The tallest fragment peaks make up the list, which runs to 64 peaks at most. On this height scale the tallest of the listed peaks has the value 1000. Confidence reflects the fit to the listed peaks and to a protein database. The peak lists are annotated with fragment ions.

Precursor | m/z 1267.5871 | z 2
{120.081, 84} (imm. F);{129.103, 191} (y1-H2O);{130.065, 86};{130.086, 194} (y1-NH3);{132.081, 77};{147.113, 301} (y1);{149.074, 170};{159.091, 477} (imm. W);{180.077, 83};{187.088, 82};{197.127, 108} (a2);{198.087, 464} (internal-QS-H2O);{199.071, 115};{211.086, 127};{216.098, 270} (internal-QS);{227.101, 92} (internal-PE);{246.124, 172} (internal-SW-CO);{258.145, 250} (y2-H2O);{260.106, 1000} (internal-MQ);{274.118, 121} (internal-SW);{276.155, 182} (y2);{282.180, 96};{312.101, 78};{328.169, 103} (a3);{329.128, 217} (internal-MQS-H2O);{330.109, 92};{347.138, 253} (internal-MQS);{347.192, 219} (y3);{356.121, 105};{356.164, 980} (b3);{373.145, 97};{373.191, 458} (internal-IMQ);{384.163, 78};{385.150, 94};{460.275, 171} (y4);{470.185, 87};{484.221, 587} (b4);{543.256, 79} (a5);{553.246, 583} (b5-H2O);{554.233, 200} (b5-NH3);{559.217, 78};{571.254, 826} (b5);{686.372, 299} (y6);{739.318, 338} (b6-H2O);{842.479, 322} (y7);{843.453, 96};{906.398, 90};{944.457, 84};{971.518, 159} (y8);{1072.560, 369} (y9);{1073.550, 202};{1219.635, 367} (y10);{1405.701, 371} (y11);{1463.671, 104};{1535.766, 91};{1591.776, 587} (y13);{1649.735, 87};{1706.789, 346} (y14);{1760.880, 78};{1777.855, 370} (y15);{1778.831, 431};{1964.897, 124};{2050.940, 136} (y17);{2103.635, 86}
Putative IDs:
  (-17.03)-QIMQSWADGEWFTERPELAEK, probability 0.99
Formula: C114H164N28O36S; Calculated monoisotopic mass: 2533.1584 Da; Mass error: +0.5 ppm; Intensity explained: 80%; Bonds covered: 16 of 20; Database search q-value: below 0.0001; Protein's organism: Proteus mirabilis; Stretches of unproven order: Q1-M3, G9-E10, P16-E17

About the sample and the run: The study covers Candida albicans and Proteus mirabilis HI4320. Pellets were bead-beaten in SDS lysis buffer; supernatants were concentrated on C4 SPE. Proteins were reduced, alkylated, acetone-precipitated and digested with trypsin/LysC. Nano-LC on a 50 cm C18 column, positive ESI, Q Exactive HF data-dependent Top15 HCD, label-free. Sample details: strain: HI4320; medium: KBM cell culture medium; treatment: none (unconditioned medium); time: 5 h. Digestion enzyme: trypsin. Instrument = Q Exactive HF.